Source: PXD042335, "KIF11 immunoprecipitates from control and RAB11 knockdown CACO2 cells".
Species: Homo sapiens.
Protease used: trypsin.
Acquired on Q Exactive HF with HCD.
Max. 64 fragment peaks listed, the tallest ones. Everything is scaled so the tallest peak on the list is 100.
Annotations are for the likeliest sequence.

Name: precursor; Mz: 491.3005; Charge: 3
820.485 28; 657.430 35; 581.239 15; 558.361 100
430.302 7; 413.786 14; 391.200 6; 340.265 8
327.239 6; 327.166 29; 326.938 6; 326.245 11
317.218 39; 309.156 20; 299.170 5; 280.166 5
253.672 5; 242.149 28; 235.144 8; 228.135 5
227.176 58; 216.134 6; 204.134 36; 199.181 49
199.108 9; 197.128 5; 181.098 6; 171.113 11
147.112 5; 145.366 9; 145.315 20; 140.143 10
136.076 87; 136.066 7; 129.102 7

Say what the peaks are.
y1 (147.112); y2 (204.134); y3 (317.218); y4 (430.302); y6 (558.361); y7 (657.430); y8 (820.485); b2 (227.176); b3 (326.245); y1-H2O (129.102); a2 (199.181); int IG (171.113); int PT-H2O (181.098); int VP (197.128); int PT (199.108); int VGA (228.135); int GAI (242.149); int PTQ-H2O (309.156); int PTQ (327.166); int QYV (391.200); imm Y (136.076)

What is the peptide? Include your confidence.
LLVPTQYVGAIIGK 0.99

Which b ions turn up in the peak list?
b2 and b3.

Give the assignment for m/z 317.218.
The annotation at m/z 317.218 is y3, which stands for the last 3 residues (IGK), charge 1+.

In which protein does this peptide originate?
Insulin-like growth factor 2 mRNA-binding protein 1 (IGF2BP1, Q9NZI8), residues 200 to 213.

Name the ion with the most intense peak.
The ion y6 gives the peak at m/z 558.361; it corresponds to the last 6 residues (GAIIGK), charge 1+.